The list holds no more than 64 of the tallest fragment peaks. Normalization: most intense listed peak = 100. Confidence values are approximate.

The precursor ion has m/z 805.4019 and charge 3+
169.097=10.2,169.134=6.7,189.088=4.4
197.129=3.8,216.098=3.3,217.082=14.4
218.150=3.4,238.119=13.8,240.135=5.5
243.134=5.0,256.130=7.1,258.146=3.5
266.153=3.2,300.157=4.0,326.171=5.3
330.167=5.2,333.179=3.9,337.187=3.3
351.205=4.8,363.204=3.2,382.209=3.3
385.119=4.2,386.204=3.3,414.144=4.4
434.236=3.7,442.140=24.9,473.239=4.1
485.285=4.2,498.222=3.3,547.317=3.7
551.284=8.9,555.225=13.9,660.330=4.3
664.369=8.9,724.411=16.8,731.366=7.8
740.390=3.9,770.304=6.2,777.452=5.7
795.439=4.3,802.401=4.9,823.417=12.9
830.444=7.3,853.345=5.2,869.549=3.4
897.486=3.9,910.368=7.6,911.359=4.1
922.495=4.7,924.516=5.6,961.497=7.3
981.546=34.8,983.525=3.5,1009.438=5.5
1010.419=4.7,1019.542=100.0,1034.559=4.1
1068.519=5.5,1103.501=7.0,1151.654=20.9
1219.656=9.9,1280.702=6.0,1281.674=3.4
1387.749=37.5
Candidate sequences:
  C[+39.9949]SGPGLNTTGVPASLPVEFTIDAK [0.70]
Precursor neutral mass: 2413.184 Da
Ions assigned: 169.10 = int. PA | 169.13 = int. VP-CO | 197.13 = int. VP | 216.10 = int. NT | 218.15 = y(2) | 238.12 = int. PAS-H2O | 240.14 = int. TGV-H2O | 256.13 = int. PAS | 258.15 = int. TGV | 300.16 = int. IDA | 326.17 = int. PVE | 330.17 = int. TID | 333.18 = y(3) | 382.21 = int. PGLN | 385.12 = b(4) | 386.20 = int. GLNT | 414.14 = a(5) | 442.14 = b(5) | 473.24 = int. PVEF | 547.32 = y(5) | 555.23 = b(6) | 770.30 = b(8) | 823.42 = y(7) | 853.35 = b(9)-H2O | 910.37 = b(10)-H2O | 911.36 = b(10)-NH3 | 922.50 = y(8) | 1009.44 = b(11)-H2O | 1010.42 = b(11)-NH3 | 1019.54 = y(9) | 1219.66 = y(11) | 1387.75 = y(13)

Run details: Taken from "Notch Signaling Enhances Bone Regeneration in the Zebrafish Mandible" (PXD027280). This sample is of Danio rerio origin. Sample conditions: material: regenerating mandible tissue. The proteins underwent trypsin digestion. The measurements were made on Q Exactive HF. Note that fragments of known charge are reported as if singly charged.